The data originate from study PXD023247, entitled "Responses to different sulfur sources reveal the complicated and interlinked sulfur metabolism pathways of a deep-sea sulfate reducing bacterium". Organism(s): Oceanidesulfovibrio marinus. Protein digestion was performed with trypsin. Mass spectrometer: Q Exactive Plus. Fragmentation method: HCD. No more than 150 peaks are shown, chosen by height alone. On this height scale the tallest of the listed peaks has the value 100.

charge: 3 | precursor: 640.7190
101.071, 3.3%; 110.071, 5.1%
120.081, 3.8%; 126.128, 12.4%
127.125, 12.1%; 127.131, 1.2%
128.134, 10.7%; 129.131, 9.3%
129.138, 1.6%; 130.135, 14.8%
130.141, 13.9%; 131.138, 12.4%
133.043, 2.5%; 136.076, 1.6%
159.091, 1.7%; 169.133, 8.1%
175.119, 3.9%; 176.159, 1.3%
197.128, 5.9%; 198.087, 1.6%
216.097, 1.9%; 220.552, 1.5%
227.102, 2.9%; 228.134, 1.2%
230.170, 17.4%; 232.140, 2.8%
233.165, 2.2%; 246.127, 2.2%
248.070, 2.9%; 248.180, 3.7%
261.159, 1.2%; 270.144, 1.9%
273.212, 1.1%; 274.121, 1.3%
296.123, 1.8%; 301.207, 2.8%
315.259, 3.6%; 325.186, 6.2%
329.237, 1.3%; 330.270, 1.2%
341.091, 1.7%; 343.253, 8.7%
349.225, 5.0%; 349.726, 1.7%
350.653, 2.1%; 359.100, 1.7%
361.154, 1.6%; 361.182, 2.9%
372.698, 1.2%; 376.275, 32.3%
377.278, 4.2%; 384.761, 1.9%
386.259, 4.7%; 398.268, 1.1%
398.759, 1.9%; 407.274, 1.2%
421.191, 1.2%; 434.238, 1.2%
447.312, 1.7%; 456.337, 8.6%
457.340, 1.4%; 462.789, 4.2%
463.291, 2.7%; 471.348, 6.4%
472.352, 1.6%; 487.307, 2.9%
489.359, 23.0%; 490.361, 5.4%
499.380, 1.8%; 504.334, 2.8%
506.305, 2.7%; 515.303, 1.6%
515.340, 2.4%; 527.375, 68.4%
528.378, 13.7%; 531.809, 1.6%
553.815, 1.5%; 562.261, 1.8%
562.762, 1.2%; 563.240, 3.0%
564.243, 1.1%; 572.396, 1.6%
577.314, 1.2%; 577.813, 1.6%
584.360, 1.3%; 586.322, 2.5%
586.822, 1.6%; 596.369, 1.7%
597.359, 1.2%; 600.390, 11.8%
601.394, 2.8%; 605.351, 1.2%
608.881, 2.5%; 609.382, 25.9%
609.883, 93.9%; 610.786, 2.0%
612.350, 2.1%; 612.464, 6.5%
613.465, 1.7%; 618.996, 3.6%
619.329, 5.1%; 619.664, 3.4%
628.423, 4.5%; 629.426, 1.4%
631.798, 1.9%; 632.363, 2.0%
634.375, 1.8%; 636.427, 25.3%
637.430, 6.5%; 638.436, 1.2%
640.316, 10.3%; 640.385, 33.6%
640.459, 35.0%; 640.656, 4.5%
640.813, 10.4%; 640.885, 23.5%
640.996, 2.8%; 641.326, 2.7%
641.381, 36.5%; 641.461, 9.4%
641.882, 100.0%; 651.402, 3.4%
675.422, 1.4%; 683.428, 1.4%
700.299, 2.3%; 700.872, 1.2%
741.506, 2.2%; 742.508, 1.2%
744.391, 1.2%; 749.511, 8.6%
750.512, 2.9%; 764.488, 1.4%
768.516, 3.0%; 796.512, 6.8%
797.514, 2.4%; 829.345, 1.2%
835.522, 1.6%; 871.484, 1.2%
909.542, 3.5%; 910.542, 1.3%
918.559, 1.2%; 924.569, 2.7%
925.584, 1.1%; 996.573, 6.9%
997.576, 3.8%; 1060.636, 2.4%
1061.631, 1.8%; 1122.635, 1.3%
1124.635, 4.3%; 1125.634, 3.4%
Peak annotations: 376.275 = y1; 636.427 = y3; 489.359 = y2; 230.170 = intact tag; 130.135 = tag reporter; 130.141 = tag reporter; 126.128 = tag reporter; 131.138 = tag reporter; 127.125 = tag reporter; 600.390 = b3; 128.134 = tag reporter; 129.131 = tag reporter; 749.511 = y4; 996.573 = y6; 796.512 = b5; 637.430 = y3 isotope; 471.348 = b2; 325.186 = int(PVQ); 490.361 = y2 isotope; 349.225 = b4^2; 1124.635 = y7; 462.789 = b6^2; 377.278 = y1 isotope; 120.081 = imm(F); 997.576 = y6 isotope; 909.542 = y5; 1125.634 = y7 isotope; 101.071 = imm(Q); 768.516 = a5; 750.512 = y4 isotope; 601.394 = b3 isotope; 463.291 = b6^2 isotope; 924.569 = b6; 506.305 = b7^2; 133.043 = imm(C(cam)); 586.322 = b8^2; 797.514 = b5 isotope; 612.350 = y8^2; 398.759 = b5^2; 349.726 = b4^2 isotope; 129.138 = tag reporter; 586.822 = b8^2 isotope; 472.352 = b2 isotope; 572.396 = a3; 577.813 = b8-H2O^2 isotope; 361.154 = int(SC(cam)L); 553.815 = y7-H2O^2; 683.428 = int(K(tmt)EPV); 584.360 = int(K(tmt)EP); 910.542 = y5 isotope; 577.314 = b8-H2O^2; 127.131 = tag reporter; 638.436 = y3 2nd isotope; 421.191 = int(C(cam)LF)
Proposed sequence: IK(tmt)EPVQSC(cam)LFIK(tmt)
ID confidence: secure, 99%
Next best: n/a
Explained intensity: 33% | Bonds covered: 10 of 11 | Organism: Oceanidesulfovibrio marinus | Measured neutral mass: 1919.135 Da